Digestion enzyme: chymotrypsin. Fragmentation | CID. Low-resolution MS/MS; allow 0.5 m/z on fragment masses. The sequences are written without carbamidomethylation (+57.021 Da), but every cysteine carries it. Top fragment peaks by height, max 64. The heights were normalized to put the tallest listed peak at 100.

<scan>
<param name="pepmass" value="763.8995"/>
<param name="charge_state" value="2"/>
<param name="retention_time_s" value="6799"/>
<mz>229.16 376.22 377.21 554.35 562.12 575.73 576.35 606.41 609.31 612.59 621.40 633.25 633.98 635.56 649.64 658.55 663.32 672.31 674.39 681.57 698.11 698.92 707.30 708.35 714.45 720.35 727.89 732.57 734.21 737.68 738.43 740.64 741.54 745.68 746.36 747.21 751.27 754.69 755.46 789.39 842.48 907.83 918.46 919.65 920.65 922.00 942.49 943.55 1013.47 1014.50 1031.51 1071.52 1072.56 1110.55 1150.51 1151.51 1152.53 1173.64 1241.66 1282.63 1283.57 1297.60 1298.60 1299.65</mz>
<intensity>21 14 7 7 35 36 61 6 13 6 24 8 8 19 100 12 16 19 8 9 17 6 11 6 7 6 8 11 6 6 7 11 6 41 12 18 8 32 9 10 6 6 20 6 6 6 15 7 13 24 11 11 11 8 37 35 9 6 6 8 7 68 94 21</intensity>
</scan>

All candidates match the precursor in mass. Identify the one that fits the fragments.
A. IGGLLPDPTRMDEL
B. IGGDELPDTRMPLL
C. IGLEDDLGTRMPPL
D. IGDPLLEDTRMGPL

Candidate D.

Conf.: near certain, 99%
Fragment ions: 229.16 -> y2 | 674.39 -> y6 | 789.39 -> y7 | 918.46 -> y8 | 1031.51 -> y9 | 707.30 -> y13(2+) | 609.31 -> b6 | 738.43 -> b7 | 1110.55 -> b10 | 1298.60 -> b12 | 1013.47 -> y9-18 | 1014.50 -> y9-17 | 720.35 -> b7-18 | 621.40 -> y11(2+) or b11(2+) | 754.69 -> p-18(2+) | 919.65 -> y8 iso1 | 1299.65 -> b12 iso1